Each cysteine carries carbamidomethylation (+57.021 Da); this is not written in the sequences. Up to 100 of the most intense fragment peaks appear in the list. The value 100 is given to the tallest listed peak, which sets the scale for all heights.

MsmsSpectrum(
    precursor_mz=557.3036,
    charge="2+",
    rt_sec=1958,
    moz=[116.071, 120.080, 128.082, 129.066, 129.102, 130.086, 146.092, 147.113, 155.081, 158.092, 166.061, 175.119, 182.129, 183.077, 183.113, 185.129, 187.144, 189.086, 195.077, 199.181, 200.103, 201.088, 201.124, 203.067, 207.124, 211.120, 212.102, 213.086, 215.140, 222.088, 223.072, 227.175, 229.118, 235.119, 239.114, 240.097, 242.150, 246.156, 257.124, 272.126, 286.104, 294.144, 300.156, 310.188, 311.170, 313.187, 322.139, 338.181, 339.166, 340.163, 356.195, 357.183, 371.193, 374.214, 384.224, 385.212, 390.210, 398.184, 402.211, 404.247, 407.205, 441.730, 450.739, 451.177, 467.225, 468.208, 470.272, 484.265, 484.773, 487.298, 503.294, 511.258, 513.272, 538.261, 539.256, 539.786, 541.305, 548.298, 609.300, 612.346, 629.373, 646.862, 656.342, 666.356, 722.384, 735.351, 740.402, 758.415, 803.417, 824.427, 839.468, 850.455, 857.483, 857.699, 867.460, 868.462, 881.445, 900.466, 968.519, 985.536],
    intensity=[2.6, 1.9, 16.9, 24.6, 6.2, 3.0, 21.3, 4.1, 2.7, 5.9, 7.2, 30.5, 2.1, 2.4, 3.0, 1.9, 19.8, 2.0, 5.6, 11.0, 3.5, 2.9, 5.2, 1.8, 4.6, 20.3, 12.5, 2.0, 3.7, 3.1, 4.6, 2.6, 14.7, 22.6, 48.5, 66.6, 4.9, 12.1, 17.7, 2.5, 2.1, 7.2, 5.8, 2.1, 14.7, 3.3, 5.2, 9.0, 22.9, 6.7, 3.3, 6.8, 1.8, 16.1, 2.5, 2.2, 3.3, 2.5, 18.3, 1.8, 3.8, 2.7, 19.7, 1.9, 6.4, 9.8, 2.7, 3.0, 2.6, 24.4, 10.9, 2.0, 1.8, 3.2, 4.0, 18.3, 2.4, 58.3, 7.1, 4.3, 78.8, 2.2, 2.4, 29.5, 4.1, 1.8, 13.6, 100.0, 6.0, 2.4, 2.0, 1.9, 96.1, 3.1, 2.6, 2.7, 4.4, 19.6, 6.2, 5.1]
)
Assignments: y1-NH3 (158.092) | y1 (175.119) | int EA-H2O (183.077) | int AL (185.129) | int QA (200.103) | int EA (201.088) | int VE-CO (201.124) | int VE (229.118) | b2-H2O (239.114) | b2-NH3 (240.097) | int LQ (242.150) | y2 (246.156) | b2 (257.124) | int EAA (272.126) | int VEA (300.156) | int ALQ (313.187) | b3-H2O (338.181) | b3-NH3 (339.166) | b3 (356.195) | int VEAA (371.193) | y3 (374.214) | int AALQ (384.224) | b4-H2O (467.225) | b4-NH3 (468.208) | y4-NH3 (470.272) | y9-H2O++ (484.265) | y4 (487.298) | b5-H2O (538.261) | y5-NH3 (541.305) | precursor-H2O++ (548.298) | b6-H2O (609.300) | y6-NH3 (612.346) | y6 (629.373) | b7-H2O (722.384) | y7 (758.415) | y8-H2O (839.468) | y8 (857.483) | y9-NH3 (968.519) | y9 (985.536)
Candidates, best first:
- QQVEAALQAR, probability 99%
PTMs: none
Molecular formula: C46H80N16O16
Monoisotopic mass: 1112.5938 Da
Precursor mass error: -1.1 ppm
Intensity explained: 61%
Protein's organism: Cupriavidus metallidurans
Residues the ladder does not order: none

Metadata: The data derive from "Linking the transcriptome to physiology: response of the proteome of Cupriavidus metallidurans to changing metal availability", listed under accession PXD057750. Species sampled: Cupriavidus metallidurans CH34. Experimental condition: medium: Tris-buffered mineral salt medium with sodium gluconate. The proteins had been digested by trypsin. Fragmentation was carried out by HCD, with Orbitrap Exploris 480 as the instrument.